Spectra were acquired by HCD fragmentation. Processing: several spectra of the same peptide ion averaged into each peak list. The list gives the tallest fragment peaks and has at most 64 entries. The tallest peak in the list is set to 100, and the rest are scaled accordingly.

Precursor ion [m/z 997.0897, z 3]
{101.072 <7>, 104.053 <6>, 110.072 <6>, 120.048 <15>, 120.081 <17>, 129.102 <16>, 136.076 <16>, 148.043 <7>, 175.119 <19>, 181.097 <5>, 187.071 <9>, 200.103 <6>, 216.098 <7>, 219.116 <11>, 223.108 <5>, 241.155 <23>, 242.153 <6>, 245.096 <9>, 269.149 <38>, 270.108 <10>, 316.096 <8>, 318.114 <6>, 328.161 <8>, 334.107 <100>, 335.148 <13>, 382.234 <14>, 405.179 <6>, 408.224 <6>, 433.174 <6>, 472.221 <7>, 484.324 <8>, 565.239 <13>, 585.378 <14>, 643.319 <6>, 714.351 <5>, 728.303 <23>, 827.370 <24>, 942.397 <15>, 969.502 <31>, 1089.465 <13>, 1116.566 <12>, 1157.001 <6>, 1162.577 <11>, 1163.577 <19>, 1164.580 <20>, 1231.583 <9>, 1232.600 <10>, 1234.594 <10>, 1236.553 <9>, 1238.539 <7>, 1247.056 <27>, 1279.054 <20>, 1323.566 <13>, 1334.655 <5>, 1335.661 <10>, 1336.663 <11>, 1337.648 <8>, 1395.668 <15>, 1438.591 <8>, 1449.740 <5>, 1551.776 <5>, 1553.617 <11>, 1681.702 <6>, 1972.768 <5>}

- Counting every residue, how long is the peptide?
  25 residues in total.

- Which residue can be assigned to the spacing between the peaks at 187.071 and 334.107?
  It works out to 147.036, which fits methionine (M) with oxidation (residue mass 147.035).

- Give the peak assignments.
  y1 +R 175.119
y2 +C[Carbamidomethyl] 335.148
y4 +TE 565.239
y5 +Y 728.303
y6 +V 827.370
y7 +D 942.397
y8 +F 1089.465
y10 +SF 1323.566
y11 +D 1438.591
y12 +D 1553.617
y13 +K 1681.702
y15 +C[Carbamidomethyl]M 1972.768
y19(2+) 1157.001
y21(2+) +PM[Oxidation] 1279.054
b2 +DA 187.071
b3 +M[Oxidation] 334.107
b4 +V 433.174
y6-18(2+) 405.179
y21-64(2+) 1247.056
b3-64 270.108
b3-18 316.096
internal PM[Oxidation] 245.096
internal PM[Oxidation]GGL 472.221
imm M 104.053
imm F 120.081
imm Y 136.076

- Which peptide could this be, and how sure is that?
  - DAM[Oxidation]VPM[Oxidation]GGLLC[Carbamidomethyl]MKDDSFFDVYTEC[Carbamidomethyl]R: very likely